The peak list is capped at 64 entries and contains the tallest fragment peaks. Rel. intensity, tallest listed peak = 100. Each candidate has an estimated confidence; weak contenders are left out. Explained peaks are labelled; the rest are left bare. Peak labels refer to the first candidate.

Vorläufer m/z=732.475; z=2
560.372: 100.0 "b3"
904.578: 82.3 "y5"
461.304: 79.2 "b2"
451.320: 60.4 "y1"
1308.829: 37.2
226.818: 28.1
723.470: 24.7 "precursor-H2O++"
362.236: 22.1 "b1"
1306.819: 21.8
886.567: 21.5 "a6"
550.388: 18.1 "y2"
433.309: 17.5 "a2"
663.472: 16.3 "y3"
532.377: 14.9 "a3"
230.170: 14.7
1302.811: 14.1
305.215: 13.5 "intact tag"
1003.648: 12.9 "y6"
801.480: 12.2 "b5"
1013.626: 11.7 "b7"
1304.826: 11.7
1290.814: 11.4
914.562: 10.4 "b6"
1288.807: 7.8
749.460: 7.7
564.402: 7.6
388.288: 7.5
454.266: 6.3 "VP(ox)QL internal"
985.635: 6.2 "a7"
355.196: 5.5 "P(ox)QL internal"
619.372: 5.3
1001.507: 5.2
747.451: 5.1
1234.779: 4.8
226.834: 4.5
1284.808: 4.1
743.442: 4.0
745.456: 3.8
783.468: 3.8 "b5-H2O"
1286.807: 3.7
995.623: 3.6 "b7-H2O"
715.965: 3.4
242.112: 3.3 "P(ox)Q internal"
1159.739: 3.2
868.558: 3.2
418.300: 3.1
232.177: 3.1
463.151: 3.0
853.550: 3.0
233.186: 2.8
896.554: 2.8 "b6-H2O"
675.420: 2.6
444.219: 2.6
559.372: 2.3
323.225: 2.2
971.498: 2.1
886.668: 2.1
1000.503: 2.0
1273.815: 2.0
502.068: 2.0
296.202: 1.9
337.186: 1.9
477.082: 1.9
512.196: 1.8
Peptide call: (tmtpro)-GVVP(ox)QLVK(tmtpro)
Match probability: 75%
Alternatives: n/a
Measured neutral mass: 1462.935 Da

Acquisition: Proteolytic enzyme: trypsin. The mass spectrometer used for acquisition was Orbitrap Fusion Lumos.